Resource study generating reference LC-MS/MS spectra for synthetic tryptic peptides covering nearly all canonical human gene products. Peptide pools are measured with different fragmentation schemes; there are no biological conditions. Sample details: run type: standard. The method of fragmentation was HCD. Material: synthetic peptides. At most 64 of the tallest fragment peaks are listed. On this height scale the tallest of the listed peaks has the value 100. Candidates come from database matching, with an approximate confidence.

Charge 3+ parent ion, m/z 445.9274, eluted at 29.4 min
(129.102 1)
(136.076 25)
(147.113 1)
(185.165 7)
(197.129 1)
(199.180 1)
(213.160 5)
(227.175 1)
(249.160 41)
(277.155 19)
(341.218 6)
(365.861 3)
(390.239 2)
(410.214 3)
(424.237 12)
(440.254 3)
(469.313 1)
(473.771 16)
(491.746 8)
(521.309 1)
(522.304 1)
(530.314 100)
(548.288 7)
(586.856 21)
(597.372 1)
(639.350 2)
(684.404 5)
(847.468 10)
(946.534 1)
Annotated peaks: y1 147.113, y3 341.218, y4 469.313, y5 597.372, y6 684.404, y7 847.468, y7^2+ 424.237, y8 946.534, y8^2+ 473.771, y9^2+ 530.314, y10^2+ 586.856, b2 277.155, b3 390.239, y1-H2O 129.102, y9-H2O^2+ 521.309, a2 249.160, prec-NH3^3+ 440.254, internal-LV-CO 185.165, internal-LL-CO 199.180, internal-LV 213.160, internal-LL 227.175, imm. Y 136.076
Call: YLLVYSQKPPK - confident
Calculated mass: 1334.7598 Da | Error: +0.4 ppm | Explained intensity: 92% | Backbone bonds with an ion: 9 of 10